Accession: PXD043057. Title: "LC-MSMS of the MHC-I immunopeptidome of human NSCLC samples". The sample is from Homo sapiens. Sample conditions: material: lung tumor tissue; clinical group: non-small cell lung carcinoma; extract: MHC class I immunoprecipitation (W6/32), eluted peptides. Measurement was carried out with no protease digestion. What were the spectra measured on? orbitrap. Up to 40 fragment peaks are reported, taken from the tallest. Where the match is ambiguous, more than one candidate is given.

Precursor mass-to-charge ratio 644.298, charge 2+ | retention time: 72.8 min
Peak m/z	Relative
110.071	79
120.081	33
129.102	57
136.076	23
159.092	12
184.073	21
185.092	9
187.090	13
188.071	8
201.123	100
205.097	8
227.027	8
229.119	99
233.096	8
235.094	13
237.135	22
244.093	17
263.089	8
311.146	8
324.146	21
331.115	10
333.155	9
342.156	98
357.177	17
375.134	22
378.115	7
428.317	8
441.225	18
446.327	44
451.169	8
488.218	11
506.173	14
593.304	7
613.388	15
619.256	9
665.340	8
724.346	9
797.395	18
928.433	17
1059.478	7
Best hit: VEMMDQIVHW (very high, 99%)
PTMs: none; Formula: C57H86N14O16S2; Calculated monoisotopic mass: 1286.5788 Da; Taxon: Homo sapiens; Observed mass: 1286.581 Da
Peaks accounted for: y1 at 205.097 | y2 at 342.156 | y3 at 441.225 | y6 at 797.395 | y7 at 928.433 | y8 at 1059.478 | b2 at 229.119 | y2-H2O at 324.146 | y5-NH3 at 665.340 | a2 at 201.123 | internal MM-CO at 235.094 | internal VH at 237.135 | internal DQ at 244.093 | internal MM at 263.089 | internal DQI at 357.177 | internal MDQ at 375.134 | internal MMD at 378.115 | internal MDQI at 488.218 | internal MMDQ at 506.173 | imm H at 110.071 | imm W at 159.092